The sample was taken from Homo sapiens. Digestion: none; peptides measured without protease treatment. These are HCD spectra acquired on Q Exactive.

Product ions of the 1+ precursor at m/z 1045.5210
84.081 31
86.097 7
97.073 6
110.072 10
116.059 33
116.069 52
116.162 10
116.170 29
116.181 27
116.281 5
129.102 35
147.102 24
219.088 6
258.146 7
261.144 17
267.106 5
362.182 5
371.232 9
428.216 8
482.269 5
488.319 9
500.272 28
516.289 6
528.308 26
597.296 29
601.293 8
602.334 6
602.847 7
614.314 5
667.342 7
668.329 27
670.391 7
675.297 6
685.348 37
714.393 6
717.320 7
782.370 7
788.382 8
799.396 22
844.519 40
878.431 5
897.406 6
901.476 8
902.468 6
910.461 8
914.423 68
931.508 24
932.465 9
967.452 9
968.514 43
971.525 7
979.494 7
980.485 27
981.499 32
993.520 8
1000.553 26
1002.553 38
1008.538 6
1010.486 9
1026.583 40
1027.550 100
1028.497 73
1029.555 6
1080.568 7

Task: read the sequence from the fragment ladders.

The 1+ precursor ion, m/z 1045.5210, has neutral mass 1044.514 Da.

Take a proton (1.007) as the start and read the b series from the N-terminus:
b2 258.146: +257.139 = a gap that could be E + K, or R + T
b3 371.232: +113.086 = L/I
b4 500.272: +129.040 = E
b5 614.314: +114.042 = N
b6 685.348: +71.034 = A
b7 799.396: +114.048 = N
b8 914.423: +115.027 = D
Interval from the last b ion to the full peptide (MH+ less H2O): 113.09 = L/I

Together the steps give (257.139 Da)LENANDL, with each open stretch written as its mass. L = Leu or Ile.

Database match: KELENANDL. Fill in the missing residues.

KE weighs 257.138, for the gap of 257.139.
Calculated mass 1044.509 Da; observed 1044.514 Da.

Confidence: high
Marked peaks: precursor-NH3 (1028.497); b8 (914.423); b6 (685.348); K-NH3 immonium (84.081); b5-NH3 (597.296); b4 (500.272); b6-NH3 (668.329); b7 (799.396); b3 (371.232); y7 (788.382); int. LENA (428.216); b7-NH3 (782.370); b2 (258.146); b6-H2O (667.342); L/I immonium (86.097); b8-NH3 (897.406); y6 (675.297); b5 (614.314); b4-H2O (482.269)